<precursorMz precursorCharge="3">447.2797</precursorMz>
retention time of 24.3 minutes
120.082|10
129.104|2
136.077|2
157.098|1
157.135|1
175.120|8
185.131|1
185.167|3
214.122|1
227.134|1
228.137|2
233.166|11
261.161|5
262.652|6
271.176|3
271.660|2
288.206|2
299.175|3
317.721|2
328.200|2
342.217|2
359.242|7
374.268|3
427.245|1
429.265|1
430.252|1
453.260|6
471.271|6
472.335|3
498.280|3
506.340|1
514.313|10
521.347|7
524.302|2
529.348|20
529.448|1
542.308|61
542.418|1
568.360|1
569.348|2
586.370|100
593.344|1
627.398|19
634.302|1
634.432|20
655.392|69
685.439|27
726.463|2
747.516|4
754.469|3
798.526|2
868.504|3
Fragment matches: 175.120 -> y1+ +R, 288.206 -> y2+ +L, 359.242 -> y3+ +A, 529.348 -> y5+ +GL, 586.370 -> y6+ +G, 685.439 -> y7+ +V, 798.526 -> y8+ +L, 471.271 -> b5+, 542.308 -> b6+ +A, 271.660 -> b6++, 655.392 -> b7+ +L, 328.200 -> b7++, 868.504 -> b10+ +VGG, 271.176 -> y2-NH3+, 342.217 -> y3-NH3+, 569.348 -> y6-NH3+, 453.260 -> b5-H2O+, 227.134 -> b5-H2O++, 524.302 -> b6-H2O+, 262.652 -> b6-H2O++, 514.313 -> a6+, 627.398 -> a7+, 129.104 -> VG-CO internal, 157.098 -> VG internal, 157.135 -> AL-CO internal, 185.131 -> AL internal, 214.122 -> AAA internal, 228.137 -> GGL internal, 299.175 -> GGLA internal
Best match: RAAATALVGGLALR, near certain
Chemical formula: C58H106N20O16
Calculated mass: 1338.8096 Da
Precursor error: +5.7 ppm
Cleavages seen: 9 of 13
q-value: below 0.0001
From protein: UPF0251 protein C3Y92_03360 (C3Y92_03360, A0A4P6HGU3)
Location: 75-88
Observed mass: 1338.817 Da
Residues whose order the peaks leave open: R1-T5

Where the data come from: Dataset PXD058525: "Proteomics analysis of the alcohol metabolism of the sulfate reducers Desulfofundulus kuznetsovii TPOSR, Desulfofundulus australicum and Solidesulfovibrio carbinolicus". Conditions of this sample: material: cells; genotype: wild type; treatment: electron donor: ethanol; dose: 20 mM; medium: sulfate basal medium with cobalt and vitamin B12; time: mid-exponential phase. The protein sample was treated with trypsin for digestion. The fragmentation method was HCD, and the measurements were made on Orbitrap Exploris 480.